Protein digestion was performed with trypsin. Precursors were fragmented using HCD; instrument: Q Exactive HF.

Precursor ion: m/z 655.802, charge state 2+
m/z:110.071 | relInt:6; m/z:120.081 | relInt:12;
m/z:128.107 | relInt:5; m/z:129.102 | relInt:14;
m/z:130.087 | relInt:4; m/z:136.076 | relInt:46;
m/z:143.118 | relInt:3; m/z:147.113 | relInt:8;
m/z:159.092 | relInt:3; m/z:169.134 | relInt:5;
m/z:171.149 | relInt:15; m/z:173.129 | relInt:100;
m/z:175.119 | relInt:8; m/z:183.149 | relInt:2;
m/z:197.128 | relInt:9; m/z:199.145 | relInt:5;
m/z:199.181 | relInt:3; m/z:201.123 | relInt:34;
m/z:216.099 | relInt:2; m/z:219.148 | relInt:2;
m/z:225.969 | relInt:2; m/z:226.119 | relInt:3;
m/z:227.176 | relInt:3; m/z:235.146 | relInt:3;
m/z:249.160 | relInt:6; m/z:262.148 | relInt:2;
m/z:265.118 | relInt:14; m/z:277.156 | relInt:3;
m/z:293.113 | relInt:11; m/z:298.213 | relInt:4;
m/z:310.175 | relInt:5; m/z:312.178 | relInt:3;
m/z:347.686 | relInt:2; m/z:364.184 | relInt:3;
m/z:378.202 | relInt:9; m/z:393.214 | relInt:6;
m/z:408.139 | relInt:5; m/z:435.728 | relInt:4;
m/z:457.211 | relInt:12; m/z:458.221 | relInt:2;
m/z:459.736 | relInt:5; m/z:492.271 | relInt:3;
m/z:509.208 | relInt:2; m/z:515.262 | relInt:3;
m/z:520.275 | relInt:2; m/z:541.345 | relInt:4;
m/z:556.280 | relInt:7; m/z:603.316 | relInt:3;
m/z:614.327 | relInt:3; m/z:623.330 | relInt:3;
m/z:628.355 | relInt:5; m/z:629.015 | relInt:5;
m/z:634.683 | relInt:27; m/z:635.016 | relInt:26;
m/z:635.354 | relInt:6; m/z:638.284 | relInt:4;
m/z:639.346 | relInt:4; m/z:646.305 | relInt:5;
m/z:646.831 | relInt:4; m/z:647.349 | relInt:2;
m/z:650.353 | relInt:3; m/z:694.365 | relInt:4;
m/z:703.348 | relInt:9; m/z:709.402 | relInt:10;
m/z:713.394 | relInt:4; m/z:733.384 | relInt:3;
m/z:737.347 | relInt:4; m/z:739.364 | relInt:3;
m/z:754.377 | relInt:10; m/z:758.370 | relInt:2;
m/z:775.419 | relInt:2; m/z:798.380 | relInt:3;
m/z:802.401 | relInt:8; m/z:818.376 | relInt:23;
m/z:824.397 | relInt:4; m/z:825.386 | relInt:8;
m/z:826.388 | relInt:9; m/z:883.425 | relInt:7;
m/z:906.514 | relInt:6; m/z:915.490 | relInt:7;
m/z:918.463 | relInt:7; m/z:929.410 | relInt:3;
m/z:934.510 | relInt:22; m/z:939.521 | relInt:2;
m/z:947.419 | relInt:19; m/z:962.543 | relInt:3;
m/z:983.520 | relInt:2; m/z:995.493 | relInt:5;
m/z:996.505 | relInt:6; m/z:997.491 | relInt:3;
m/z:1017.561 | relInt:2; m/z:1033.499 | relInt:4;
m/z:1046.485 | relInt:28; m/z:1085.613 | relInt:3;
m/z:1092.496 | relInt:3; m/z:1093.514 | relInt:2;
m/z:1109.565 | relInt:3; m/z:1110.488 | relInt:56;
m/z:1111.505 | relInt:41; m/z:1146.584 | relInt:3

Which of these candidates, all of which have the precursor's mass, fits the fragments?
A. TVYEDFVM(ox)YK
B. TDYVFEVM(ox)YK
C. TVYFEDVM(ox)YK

TVYEDFVM(ox)YK, listed as A. Matched ions (b and y): 10 for A, 4 for B and 8 for C.

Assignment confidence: very high, 99%
What each peak is: 147.113 [y1]; 310.175 [y2]; 457.211 [y3]; 556.280 [y4]; 703.348 [y5]; 818.376 [y6]; 947.419 [y7]; 1110.488 [y8]; 201.123 [b2]; 364.184 [b3]; 129.102 [y1-H2O]; 130.087 [y1-NH3]; 393.214 [y3-CH4SO]; 639.346 [y5-CH4SO]; 754.377 [y6-CH4SO]; 883.425 [y7-CH4SO]; 929.410 [y7-H2O]; 1046.485 [y8-CH4SO]; 173.129 [a2]; 408.139 [int(YED)]; 509.208 [int(DFVM(ox))]; 120.081 [Imm-F]; 136.076 [Imm-Y]